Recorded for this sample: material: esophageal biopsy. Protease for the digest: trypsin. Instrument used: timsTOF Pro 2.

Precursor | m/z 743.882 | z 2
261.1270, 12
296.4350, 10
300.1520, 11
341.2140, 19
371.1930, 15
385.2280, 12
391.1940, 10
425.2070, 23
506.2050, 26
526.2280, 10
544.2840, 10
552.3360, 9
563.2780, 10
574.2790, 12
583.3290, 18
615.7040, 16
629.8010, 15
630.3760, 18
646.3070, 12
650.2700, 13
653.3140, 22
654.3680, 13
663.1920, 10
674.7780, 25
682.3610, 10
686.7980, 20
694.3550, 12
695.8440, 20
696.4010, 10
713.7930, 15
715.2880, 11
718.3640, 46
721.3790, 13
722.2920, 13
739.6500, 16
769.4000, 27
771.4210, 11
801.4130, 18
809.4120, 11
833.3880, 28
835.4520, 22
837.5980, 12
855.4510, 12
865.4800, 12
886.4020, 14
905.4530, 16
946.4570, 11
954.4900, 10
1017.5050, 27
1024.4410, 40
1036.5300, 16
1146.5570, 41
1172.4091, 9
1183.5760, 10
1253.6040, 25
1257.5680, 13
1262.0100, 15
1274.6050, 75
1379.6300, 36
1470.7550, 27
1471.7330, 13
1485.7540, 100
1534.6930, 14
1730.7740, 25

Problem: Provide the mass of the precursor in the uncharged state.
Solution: (m/z − 1.00728) × 2 = 1485.749 Da.

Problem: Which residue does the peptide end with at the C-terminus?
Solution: Glutamate, written E.

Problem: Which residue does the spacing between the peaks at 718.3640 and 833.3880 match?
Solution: They sit 115.0240 apart, and that matches aspartate (D) (residue mass 115.0269).

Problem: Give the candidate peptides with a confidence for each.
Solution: VLQELADLVDDKE - 98%

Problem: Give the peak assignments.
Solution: y11 = 1274.6050, y6 = 718.3640, y10 = 1146.5570, y7 = 833.3880, b7 = 769.4000, y9 = 1017.5050, y4 = 506.2050, b3 = 341.2140, int. LQE = 371.1930, y8-H2O = 886.4020, y11-NH3 = 1257.5680, b8-NH3 = 865.4800, y12++ = 694.3550, int. LAD = 300.1520

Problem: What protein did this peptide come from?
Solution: Protein LRATD1 (LRATD1, Q96KN4), residues 280 to 292.